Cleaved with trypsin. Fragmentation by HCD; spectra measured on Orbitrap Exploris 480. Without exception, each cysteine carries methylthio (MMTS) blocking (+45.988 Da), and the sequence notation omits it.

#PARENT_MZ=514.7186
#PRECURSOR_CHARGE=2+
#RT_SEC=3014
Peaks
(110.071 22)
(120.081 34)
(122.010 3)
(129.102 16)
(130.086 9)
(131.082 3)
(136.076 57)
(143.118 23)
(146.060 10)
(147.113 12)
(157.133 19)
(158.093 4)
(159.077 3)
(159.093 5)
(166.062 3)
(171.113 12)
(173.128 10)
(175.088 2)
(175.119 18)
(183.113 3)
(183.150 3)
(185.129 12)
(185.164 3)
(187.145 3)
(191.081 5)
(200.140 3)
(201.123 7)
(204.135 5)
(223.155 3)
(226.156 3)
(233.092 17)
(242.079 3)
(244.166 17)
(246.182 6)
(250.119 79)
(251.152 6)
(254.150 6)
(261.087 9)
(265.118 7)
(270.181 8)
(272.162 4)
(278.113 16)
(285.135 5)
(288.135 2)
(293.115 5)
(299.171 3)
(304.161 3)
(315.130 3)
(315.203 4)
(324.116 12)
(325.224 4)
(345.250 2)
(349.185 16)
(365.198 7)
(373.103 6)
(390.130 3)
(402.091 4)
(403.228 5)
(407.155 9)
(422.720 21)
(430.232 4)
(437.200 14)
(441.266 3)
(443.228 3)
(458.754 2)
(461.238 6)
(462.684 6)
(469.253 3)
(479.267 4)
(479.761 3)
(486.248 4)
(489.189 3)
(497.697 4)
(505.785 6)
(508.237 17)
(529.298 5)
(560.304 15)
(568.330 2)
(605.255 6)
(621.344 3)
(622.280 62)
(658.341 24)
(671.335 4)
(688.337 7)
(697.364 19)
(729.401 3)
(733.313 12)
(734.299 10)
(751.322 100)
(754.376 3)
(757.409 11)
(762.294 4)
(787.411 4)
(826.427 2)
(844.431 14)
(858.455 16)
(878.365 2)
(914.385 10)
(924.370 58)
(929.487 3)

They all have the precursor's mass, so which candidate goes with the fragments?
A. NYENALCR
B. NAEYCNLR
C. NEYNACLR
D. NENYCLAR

A, i.e. NYENALCR. Ion types: b and y; matched: 9 for A, 3 for B, 6 for C and 3 for D.

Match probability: 99%
Fragment annotation:
751.322  y6
250.119  a2
622.280  y5
136.076  imm Y
157.133  internal AL-CO
175.119  y1
508.237  y4
278.113  b2
437.200  y3
733.313  y6-H2O
185.129  internal AL
324.116  y2
734.299  y6-NH3
914.385  y7
407.155  b3
261.087  b2-NH3
265.118  internal YE-CO
605.255  y5-NH3
293.115  internal YE
158.093  y1-NH3
299.171  internal NAL
315.130  internal ENA
390.130  b3-NH3